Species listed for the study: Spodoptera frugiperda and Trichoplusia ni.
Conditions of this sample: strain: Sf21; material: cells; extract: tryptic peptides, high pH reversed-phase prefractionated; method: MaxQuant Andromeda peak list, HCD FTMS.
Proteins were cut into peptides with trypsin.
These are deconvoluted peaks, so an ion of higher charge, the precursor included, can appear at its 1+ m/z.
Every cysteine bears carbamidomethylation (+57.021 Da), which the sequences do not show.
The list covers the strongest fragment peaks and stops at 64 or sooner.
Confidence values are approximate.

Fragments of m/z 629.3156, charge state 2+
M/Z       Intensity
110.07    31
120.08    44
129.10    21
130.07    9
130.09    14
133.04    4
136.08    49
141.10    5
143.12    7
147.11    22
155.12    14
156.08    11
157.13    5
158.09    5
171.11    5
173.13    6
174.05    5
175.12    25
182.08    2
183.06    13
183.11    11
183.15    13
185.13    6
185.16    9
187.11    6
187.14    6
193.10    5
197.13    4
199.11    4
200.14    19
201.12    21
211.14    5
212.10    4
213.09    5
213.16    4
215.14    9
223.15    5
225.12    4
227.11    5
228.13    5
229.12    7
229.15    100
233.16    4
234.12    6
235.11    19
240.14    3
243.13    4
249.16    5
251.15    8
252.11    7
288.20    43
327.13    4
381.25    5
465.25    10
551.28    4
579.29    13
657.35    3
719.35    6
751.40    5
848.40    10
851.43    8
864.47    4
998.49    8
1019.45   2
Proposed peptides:
* DVLHNWTYPL 40%
Measured neutral mass: 1256.617 Da
Peak identities: Imm-H at 110.07; Imm-Y at 136.08; a(2) at 187.11; y(2)-18 at 211.14; y(2) at 229.15; b(4) at 465.25; b(5) at 579.29; b(7)-18 at 848.40